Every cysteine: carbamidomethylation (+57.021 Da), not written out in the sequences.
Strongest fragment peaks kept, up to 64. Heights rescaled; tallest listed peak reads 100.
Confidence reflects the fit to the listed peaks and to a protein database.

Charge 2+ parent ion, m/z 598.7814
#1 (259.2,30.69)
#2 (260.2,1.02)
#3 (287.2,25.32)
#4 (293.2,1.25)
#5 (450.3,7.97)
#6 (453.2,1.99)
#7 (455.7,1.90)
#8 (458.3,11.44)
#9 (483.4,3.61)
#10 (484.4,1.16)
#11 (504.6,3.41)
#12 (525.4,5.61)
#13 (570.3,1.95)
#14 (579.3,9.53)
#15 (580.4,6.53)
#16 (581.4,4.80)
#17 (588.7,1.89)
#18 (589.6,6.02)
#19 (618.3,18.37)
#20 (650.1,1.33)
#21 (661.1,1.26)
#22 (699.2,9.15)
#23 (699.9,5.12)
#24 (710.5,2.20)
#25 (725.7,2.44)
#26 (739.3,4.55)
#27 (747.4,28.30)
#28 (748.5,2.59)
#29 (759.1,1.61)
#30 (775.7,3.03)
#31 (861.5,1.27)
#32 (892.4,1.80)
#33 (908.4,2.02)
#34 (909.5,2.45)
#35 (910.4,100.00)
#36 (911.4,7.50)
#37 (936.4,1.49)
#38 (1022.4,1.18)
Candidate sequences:
- [+26.0157]-FLYECPWR, leaning, 65%
Observed mass: 1195.548 Da
Marked peaks:
- 259.2: a2
- 287.2: b2
- 450.3: b3
- 458.3: y3
- 579.3: b4
- 618.3: y4
- 739.3: b5
- 747.4: y5
- 748.5: y5 isotope
- 892.4: y6-H2O
- 910.4: y6
- 911.4: y6 isotope
- 1022.4: b7

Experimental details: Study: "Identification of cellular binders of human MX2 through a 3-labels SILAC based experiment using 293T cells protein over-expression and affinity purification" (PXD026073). The sample analysed here came from Homo sapiens. Sample details: strain: 293T; material: cell lysate; extract: streptavidin affinity purification. Digest: trypsin. Instrument = LTQ Orbitrap Velos. Expect fragment mass errors of up to 0.5 m/z.